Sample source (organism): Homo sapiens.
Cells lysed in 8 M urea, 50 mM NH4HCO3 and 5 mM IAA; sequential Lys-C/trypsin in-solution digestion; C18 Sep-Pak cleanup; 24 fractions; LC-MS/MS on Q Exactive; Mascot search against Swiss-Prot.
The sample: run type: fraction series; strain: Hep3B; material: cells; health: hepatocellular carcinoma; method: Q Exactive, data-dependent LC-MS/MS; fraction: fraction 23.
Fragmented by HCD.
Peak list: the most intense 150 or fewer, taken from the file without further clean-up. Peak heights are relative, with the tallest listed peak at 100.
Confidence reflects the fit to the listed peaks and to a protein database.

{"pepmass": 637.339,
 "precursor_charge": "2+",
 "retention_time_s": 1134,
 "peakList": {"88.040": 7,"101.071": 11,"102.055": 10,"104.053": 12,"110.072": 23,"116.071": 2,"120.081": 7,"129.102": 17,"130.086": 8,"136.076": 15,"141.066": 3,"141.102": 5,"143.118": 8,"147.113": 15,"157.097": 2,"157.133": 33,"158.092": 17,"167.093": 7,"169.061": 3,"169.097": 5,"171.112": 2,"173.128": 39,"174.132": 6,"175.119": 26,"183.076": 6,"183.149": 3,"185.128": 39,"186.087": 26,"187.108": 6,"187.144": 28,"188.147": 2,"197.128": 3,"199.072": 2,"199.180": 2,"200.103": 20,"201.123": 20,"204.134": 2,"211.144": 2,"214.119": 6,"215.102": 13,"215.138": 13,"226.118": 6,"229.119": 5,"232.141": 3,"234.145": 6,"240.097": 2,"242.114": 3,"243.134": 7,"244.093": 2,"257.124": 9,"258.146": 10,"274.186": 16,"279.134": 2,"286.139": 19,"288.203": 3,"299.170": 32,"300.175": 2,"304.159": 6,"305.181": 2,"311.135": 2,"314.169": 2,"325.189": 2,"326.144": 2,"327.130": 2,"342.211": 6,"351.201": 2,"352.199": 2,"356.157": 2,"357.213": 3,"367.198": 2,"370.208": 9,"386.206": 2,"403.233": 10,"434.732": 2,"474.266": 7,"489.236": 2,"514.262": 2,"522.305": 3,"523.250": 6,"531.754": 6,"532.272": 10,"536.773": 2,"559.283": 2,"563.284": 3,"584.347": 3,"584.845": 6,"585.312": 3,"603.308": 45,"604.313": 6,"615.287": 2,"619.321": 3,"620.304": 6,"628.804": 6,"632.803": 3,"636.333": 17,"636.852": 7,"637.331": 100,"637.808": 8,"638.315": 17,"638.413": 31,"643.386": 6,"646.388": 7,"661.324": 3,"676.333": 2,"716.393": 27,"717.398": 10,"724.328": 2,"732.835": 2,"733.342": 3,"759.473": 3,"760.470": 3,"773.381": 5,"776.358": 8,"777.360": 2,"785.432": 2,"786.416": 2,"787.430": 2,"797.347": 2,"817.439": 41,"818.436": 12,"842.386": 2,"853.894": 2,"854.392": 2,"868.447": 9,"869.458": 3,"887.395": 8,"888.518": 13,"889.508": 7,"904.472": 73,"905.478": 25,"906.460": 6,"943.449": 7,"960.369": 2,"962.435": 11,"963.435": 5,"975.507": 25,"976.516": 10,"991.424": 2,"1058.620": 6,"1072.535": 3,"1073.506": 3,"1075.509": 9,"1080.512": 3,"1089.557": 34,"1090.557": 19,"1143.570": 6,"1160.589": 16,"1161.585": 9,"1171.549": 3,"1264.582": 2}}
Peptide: IANASTLAEVER
How sure: firm, 99%
Other contenders: none
Modifications: none
Backbone bonds with an ion: 11 of 11
Protein: U2 small nuclear ribonucleoprotein A' (SNRPA1, P09661)
Residues: 208-219
Protein's organism: Homo sapiens
Ion assignments: 175.119 -> y1 | 304.159 -> y2 | 403.233 -> y3 | 532.272 -> y4 | 603.308 -> y5 | 716.393 -> y6 | 817.439 -> y7 | 904.472 -> y8 | 975.507 -> y9 | 1089.557 -> y10 | 1160.589 -> y11 | 185.128 -> b2 | 299.170 -> b3 | 370.208 -> b4 | 158.092 -> y1-NH3 | 386.206 -> y3-NH3 | 514.262 -> y4-H2O | 1072.535 -> y10-NH3 | 1143.570 -> y11-NH3 | 352.199 -> b4-H2O | 157.133 -> a2 | 342.211 -> a4 | 186.087 -> internal-AN | 187.144 -> internal-TL-CO | 197.128 -> internal-TL-H2O | 201.123 -> internal-EV-CO | 215.138 -> internal-TL | 229.119 -> internal-EV | 257.124 -> internal-ANA | 314.169 -> internal-LAE | 102.055 -> imm. E | 188.147 -> internal-TL-CO isotope | 300.175 -> b3 isotope | 604.313 -> y5 isotope | 717.398 -> y6 isotope | 818.436 -> y7 isotope | 905.478 -> y8 isotope | 976.516 -> y9 isotope | 1090.557 -> y10 isotope | 1161.585 -> y11 isotope